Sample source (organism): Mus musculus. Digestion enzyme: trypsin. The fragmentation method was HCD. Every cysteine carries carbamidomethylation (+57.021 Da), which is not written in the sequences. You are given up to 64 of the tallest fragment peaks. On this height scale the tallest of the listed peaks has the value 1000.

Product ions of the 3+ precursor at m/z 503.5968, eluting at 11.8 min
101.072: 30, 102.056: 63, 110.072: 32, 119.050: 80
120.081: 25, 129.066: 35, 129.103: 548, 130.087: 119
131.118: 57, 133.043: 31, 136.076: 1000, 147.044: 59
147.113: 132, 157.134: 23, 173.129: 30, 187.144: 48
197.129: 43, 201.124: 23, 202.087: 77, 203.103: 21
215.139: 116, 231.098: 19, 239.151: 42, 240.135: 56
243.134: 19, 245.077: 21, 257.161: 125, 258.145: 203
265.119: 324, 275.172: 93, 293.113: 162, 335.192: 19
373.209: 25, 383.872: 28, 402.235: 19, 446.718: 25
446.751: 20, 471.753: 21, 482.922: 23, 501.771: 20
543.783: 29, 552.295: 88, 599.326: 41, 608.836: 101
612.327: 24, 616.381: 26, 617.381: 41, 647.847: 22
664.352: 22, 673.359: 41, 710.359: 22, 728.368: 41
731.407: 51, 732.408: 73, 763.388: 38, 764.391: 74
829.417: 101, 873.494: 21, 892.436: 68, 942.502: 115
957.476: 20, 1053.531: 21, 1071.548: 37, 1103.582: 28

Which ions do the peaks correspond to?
[(101.072, "imm(Q)"), (102.056, "imm(E)"), (129.103, "y1-H2O"), (130.087, "y1-NH3"), (136.076, "imm(Y)"), (147.113, "y1"), (187.144, "internal IT-CO"), (197.129, "internal IT-H2O"), (203.103, "internal TE-CO"), (215.139, "internal IT"), (231.098, "internal TE"), (243.134, "internal EI"), (257.161, "y2-H2O"), (258.145, "y2-NH3"), (265.119, "a2"), (275.172, "y2"), (293.113, "b2"), (501.771, "y8 2+"), (543.783, "y9-NH3 2+"), (552.295, "y9 2+"), (608.836, "y10 2+"), (664.352, "y11-H2O 2+"), (673.359, "y11 2+"), (873.494, "y7"), (1103.582, "y9")]

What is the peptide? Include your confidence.
YEITEQRKADQK
Assignment confidence: 99%

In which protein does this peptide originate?
Large ribosomal subunit protein eL6 (Rpl6, P47911), residues 248 to 259.

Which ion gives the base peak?
It is imm(Y) at m/z 136.076: the immonium ion of tyrosine.

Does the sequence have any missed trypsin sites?
Uncut after R7 and K8; total 2.

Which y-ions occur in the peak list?
y1, y2, y7, y8, y9, y10 and y11.